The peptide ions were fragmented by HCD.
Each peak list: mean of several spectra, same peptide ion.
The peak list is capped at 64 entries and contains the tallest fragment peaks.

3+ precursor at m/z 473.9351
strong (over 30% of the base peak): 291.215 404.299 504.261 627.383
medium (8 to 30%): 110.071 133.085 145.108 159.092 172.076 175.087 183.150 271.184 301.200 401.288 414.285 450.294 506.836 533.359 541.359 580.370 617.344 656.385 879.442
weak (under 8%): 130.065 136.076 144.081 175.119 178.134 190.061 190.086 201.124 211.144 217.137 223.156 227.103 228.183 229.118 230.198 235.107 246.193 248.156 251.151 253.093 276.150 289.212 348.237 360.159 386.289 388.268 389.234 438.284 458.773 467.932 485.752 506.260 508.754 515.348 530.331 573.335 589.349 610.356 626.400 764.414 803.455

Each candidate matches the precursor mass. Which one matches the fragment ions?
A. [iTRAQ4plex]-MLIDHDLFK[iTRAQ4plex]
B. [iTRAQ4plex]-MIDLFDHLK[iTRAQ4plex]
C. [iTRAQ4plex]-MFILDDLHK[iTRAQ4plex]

It is B, [iTRAQ4plex]-MIDLFDHLK[iTRAQ4plex]. Matching b and y ions: 6 for A, 14 for B and 7 for C.

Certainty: 99%
Peak assignments:
- y1, 291.215
- y2, 404.299
- y3, 541.359
- y3(2+), 271.184
- y4, 656.385
- y5, 803.455
- y6(2+), 458.773
- b1, 276.150
- b2, 389.234
- b3, 504.261
- b4, 617.344
- b5, 764.414
- b6, 879.442
- b7(2+), 508.754
- y2-H2O, 386.289
- a1, 248.156
- a4, 589.349
- precursor-H2O(3+), 467.932
- internal ID-CO, 201.124
- internal HL-CO, 223.156
- internal ID, 229.118
- internal HL, 251.151
- internal DH, 253.093
- immonium H, 110.071
- tag ion, 145.108